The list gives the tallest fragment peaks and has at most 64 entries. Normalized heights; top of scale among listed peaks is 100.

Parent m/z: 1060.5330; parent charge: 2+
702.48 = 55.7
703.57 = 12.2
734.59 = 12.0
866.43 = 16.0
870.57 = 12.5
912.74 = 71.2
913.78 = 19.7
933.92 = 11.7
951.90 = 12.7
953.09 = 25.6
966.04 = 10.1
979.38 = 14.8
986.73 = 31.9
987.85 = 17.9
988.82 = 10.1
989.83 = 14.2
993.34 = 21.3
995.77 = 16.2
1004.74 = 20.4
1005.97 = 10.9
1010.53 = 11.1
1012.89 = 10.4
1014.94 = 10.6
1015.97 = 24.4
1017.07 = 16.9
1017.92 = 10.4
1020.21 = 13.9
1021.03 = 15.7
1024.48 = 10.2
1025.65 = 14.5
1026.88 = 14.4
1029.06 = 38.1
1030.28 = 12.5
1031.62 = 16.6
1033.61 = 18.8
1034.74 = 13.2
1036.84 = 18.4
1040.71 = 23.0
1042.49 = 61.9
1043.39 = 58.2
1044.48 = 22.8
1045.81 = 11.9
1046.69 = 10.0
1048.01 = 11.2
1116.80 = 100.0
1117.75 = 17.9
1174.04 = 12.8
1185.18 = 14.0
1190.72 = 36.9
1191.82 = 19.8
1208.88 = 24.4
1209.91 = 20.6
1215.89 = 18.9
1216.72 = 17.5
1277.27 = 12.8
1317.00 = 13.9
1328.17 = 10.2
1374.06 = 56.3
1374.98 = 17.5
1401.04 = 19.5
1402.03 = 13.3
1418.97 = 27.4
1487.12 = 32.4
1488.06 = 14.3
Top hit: AFSDNVLGTVGM[+15.9949]PLPETEVK - 0.90
Mods: oxidation on M12 | Chemical formula: C93H150N22O32S | Monoisotopic mass: 2119.0507 Da | Precursor mass error: +0.3 ppm | Matched intensity: 48% | Bond coverage: 8 of 19 | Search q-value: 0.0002 | Measured neutral mass: 2119.051 Da
Assignments: y6 = 702.48, y8 = 912.74, y10 = 1116.80, y11 = 1215.89, y12 = 1317.00, y13 = 1374.06, y14 = 1487.12, y18(2+) = 951.90, b10 = 1004.74, b12 = 1208.88, b14 = 1418.97, b10-H2O = 986.73, b12-H2O = 1190.72, y6 M+1 = 703.57, y8 M+1 = 913.78, b10-H2O M+1 = 987.85, y10 M+1 = 1117.75, b12-H2O M+1 = 1191.82, b12 M+1 = 1209.91, y11 M+1 = 1216.72, y13 M+1 = 1374.98, y14 M+1 = 1488.06

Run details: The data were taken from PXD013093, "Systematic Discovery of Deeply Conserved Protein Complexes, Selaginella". Species: Selaginella moellendorffii. Proteolysis: trypsin. The spectra were recorded on Orbitrap Fusion Lumos. Expect fragment mass errors of up to 0.5 m/z.